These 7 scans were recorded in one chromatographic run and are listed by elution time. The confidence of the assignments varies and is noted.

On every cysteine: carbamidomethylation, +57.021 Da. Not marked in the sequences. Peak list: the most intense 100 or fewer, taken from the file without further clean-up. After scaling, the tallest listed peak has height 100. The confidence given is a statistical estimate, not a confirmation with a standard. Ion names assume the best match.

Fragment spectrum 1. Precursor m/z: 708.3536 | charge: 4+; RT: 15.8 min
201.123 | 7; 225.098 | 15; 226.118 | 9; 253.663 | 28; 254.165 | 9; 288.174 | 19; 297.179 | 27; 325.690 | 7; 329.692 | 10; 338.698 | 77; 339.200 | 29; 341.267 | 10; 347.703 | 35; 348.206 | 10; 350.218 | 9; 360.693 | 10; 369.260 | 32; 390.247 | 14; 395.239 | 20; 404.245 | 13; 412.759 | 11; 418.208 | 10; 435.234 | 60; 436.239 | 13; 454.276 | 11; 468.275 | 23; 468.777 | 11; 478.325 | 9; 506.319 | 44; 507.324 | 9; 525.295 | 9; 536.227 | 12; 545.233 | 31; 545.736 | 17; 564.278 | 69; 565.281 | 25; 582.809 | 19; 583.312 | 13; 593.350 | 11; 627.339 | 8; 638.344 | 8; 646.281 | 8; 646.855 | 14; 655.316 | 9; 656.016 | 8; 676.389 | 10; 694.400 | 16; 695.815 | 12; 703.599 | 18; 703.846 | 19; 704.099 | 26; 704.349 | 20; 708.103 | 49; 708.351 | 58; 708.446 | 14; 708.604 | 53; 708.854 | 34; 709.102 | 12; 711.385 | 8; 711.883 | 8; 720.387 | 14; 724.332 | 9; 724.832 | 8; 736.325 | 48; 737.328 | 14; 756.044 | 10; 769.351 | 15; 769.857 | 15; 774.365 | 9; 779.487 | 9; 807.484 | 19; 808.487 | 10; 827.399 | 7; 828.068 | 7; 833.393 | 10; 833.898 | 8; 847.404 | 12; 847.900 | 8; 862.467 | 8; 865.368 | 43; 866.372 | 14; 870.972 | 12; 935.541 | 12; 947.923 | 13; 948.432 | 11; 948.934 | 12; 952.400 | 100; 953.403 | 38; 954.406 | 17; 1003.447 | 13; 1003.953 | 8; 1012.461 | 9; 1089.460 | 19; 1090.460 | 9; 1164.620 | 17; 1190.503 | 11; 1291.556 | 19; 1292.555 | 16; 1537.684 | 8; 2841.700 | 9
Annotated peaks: 201.123 int. VT, 225.098 int. HS, 253.663 b4++, 254.165 b4++ 13C, 288.174 b5-H2O++, 297.179 b5++, 338.698 b6-H2O++, 339.200 b6-H2O++ 13C, 341.267 a3, 347.703 b6++, 348.206 b6++ 13C, 350.218 int. VIH, 369.260 b3, 395.239 b7-H2O++, 404.245 b7++, 418.208 y3-NH3, 435.234 y3, 436.239 y3 13C, 468.275 b8++, 468.777 b8++ 13C, 478.325 a4, 506.319 b4, 507.324 b4 13C, 525.295 b9++, 536.227 y9-H2O++, 545.233 y9++, 545.736 y9++ 13C, 564.278 y4, 565.281 y4 13C, 582.809 b10++, 583.312 b10++ 13C, 593.350 b5, 638.344 b11-NH3++, 646.281 y11++, 646.855 b11++, 676.389 b6-H2O, 694.400 b6, 695.815 y12++, 703.599 precursor-H2O++++, 703.846 precursor-NH3++++, 704.099 precursor-NH3++++ 13C, 704.349 precursor-NH3++++ 13C2, 708.103 precursor++++, 708.351 precursor++++ 13C, 708.604 precursor++++ 13C2, 708.854 precursor++++ 13C3, 711.385 b12-H2O++, 711.883 b12-NH3++, 720.387 b12++, 736.325 y6, 737.328 y6 13C, 756.044 b20+++, 769.351 y13++, 769.857 y13++ 13C, 779.487 a7, 807.484 b7, 808.487 b7 13C, 833.393 y14++, 833.898 y14++ 13C, 862.467 b15-NH3++, 865.368 y7, 866.372 y7 13C, 870.972 b15++, 935.541 b8, 947.923 y16++, 948.432 y16++ 13C, 948.934 y16++ 13C2, 952.400 y8, 953.403 y8 13C, 954.406 y8 13C2, 1003.447 y17-NH3++, 1003.953 y17-NH3++ 13C, 1089.460 y9, 1090.460 y9 13C, 1164.620 b10, 1190.503 y10, 1291.556 y11, 1292.555 y11 13C, 1537.684 y13
Likeliest peptide: RVIHSTLQNDKFVTTHSEGDEPYR as its M+1 isotope (90%)

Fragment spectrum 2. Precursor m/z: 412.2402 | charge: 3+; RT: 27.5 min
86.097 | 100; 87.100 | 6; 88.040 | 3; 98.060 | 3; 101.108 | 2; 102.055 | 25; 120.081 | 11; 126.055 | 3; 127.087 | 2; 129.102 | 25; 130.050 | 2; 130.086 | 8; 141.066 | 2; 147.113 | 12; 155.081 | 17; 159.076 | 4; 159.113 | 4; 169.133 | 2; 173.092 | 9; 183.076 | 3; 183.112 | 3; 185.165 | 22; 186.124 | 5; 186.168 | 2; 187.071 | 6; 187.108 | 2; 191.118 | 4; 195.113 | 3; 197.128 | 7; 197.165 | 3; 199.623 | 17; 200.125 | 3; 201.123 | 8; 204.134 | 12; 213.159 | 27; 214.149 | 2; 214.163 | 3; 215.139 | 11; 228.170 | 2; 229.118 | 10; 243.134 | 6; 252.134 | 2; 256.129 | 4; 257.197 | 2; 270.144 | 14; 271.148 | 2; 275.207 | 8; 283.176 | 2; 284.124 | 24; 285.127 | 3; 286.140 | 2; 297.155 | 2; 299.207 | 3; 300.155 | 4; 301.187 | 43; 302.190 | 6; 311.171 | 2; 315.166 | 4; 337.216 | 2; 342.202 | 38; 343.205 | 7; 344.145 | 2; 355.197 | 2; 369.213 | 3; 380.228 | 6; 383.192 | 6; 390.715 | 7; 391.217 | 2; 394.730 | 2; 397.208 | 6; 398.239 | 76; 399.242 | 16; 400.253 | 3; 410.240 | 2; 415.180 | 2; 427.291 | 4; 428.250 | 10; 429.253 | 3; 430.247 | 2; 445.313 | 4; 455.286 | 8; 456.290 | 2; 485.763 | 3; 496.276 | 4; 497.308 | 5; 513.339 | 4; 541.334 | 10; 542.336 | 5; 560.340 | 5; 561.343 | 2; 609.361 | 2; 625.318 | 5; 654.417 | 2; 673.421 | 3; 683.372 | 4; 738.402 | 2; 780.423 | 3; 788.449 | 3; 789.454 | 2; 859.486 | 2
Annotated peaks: no assignments
Likeliest peptide: none found

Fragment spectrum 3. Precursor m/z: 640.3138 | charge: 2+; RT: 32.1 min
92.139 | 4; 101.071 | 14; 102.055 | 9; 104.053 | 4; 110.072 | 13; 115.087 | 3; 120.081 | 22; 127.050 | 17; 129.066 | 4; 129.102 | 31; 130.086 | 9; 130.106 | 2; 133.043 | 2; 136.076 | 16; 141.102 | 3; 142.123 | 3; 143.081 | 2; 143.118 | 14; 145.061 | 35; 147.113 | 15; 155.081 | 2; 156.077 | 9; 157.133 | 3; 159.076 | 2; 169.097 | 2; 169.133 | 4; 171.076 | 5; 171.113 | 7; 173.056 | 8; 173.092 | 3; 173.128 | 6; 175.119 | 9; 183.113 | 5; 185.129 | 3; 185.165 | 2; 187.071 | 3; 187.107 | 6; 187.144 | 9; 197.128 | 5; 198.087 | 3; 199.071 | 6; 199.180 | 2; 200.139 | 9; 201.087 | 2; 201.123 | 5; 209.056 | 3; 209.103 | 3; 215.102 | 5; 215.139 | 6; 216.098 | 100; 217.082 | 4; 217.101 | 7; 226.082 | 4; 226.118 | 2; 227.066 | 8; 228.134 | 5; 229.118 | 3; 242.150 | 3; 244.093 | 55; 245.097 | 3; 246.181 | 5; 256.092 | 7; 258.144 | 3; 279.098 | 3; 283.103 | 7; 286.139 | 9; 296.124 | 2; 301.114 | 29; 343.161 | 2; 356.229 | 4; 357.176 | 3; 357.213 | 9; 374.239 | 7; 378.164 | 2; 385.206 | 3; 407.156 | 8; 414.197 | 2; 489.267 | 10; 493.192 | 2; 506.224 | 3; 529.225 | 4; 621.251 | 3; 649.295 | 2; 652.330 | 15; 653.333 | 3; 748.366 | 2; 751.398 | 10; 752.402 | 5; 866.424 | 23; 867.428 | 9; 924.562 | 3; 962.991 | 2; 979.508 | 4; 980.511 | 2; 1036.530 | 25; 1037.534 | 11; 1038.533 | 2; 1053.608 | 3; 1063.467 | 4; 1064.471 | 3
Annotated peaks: 102.055 immonium E, 104.053 immonium M, 129.102 y1-H2O, 130.086 y1-NH3, 130.106 y1-H2O 13C, 145.061 a2, 147.113 y1, 173.056 b2, 246.181 y2, 258.144 a3, 286.139 b3, 343.161 b4, 357.213 y3-H2O, 529.225 b6, 751.398 y6, 752.402 y6 13C
Likeliest peptide: DGIGEGTM[Oxidation]KEVK (65%)

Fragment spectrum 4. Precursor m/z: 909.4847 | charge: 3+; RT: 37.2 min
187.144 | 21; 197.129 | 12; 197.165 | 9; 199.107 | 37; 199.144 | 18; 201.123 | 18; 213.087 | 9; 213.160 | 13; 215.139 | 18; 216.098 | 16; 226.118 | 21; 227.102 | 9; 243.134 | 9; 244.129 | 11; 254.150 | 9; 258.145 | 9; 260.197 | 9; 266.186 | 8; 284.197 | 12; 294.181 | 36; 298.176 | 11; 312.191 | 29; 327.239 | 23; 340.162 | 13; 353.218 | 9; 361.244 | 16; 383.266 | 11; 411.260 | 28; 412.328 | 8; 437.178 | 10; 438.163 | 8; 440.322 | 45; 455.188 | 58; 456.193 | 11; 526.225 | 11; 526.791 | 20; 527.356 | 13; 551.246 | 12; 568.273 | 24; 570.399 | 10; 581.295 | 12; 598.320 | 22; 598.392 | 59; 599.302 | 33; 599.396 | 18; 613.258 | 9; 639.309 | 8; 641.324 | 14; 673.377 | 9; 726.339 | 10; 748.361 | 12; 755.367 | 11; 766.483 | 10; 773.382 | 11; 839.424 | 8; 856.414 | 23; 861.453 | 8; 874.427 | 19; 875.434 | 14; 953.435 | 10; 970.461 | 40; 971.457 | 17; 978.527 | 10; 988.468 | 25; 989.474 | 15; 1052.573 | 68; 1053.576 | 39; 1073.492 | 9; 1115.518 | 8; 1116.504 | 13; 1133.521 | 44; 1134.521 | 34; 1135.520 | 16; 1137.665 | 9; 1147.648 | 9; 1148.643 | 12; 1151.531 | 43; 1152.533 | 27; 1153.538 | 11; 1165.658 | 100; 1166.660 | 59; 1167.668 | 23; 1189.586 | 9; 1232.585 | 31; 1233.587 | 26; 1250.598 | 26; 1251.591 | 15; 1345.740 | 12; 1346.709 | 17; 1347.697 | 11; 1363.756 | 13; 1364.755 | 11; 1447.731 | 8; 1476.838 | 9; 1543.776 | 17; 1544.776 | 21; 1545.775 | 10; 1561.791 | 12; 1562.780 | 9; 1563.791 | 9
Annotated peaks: no assignments
Likeliest peptide: none found

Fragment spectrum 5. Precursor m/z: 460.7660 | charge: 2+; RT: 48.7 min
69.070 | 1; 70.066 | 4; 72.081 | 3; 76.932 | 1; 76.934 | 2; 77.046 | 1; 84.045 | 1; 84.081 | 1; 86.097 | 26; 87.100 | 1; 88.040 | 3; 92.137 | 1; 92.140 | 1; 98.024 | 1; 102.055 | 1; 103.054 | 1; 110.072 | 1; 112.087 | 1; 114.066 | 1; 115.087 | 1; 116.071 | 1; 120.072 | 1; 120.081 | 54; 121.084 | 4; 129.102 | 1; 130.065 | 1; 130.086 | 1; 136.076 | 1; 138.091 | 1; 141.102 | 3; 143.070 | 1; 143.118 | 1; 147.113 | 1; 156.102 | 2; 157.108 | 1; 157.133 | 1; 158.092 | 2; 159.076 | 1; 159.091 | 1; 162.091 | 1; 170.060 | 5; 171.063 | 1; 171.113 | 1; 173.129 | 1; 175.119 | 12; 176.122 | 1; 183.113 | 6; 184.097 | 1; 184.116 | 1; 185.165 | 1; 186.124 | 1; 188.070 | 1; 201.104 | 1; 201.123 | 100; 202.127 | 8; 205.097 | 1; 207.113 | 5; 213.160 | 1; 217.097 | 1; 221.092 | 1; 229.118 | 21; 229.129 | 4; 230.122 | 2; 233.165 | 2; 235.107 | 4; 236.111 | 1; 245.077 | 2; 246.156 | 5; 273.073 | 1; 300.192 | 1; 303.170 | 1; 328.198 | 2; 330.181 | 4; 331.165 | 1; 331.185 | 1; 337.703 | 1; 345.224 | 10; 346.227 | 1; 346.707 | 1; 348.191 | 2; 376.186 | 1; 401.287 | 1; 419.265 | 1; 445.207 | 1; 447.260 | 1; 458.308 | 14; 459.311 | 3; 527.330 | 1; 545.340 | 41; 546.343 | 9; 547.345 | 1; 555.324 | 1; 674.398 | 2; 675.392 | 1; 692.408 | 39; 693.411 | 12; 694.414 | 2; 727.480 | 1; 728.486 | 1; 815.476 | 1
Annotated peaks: no assignments
Likeliest peptide: no reliable match

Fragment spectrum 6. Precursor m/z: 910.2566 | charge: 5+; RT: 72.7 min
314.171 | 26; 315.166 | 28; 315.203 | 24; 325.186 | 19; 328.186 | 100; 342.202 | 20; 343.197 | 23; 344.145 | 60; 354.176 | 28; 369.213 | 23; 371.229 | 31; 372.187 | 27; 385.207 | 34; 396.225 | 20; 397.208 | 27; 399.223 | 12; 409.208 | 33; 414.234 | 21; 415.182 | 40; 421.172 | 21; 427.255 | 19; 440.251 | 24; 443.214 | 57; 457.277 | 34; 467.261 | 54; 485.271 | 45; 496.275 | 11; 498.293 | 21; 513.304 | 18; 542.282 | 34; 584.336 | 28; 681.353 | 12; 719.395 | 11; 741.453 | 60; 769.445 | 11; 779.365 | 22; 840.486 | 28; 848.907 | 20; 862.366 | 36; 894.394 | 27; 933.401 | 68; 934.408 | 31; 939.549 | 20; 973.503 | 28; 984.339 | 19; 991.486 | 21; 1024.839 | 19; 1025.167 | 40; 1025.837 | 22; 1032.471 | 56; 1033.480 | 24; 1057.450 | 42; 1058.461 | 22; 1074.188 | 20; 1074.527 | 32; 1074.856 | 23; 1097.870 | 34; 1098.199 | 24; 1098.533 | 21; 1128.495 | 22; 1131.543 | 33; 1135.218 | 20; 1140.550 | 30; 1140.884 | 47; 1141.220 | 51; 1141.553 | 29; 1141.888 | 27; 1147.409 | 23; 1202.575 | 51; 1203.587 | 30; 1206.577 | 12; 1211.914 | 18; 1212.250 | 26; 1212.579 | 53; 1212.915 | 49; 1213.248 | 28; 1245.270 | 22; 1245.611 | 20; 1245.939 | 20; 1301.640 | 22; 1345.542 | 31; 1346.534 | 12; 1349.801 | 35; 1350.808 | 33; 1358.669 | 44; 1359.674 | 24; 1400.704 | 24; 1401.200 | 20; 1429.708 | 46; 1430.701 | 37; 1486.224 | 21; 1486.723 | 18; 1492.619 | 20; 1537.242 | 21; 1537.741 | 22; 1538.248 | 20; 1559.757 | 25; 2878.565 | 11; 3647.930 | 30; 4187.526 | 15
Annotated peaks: no assignments
Likeliest peptide: unidentified

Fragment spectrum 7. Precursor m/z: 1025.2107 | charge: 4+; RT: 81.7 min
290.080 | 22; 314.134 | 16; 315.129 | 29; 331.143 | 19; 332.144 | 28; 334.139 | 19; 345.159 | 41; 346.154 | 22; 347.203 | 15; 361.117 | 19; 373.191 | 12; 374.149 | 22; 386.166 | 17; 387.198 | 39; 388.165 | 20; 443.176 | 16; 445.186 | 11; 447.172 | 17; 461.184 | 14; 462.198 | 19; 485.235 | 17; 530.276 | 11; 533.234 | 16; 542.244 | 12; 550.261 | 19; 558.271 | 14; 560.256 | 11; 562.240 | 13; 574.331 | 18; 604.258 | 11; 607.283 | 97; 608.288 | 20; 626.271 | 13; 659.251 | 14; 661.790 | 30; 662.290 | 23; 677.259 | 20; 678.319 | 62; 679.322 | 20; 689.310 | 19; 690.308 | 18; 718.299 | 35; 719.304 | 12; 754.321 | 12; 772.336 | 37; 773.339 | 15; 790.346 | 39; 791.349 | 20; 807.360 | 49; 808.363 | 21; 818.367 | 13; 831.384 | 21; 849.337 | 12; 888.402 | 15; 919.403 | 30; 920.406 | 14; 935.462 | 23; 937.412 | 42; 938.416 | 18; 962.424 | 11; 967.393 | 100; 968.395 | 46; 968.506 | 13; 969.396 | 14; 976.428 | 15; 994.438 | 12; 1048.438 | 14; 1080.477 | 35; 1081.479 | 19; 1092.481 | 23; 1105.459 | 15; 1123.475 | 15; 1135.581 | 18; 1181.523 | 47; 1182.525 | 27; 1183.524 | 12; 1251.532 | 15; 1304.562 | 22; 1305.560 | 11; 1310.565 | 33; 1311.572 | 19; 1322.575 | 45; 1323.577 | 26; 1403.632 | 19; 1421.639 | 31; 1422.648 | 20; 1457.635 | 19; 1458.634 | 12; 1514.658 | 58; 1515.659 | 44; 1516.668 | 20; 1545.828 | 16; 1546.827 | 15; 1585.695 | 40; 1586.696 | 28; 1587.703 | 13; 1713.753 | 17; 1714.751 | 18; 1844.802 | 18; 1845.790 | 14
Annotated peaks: no assignments
Likeliest peptide: unidentified

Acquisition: The sample was prepared from Roseburia intestinalis L1-82. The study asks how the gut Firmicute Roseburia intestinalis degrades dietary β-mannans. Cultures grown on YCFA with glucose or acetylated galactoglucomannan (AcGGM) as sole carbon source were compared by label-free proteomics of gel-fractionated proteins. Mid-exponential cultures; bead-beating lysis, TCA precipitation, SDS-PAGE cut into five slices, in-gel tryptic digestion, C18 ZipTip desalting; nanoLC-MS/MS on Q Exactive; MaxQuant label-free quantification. Experimental condition: strain: L1-82; genome: PRJNA30005; medium: YCFA with 0.5% glucose; time: mid-exponential phase. Protein cleavage by trypsin. Mass spectrometer: Q Exactive. Fragmentation method: HCD.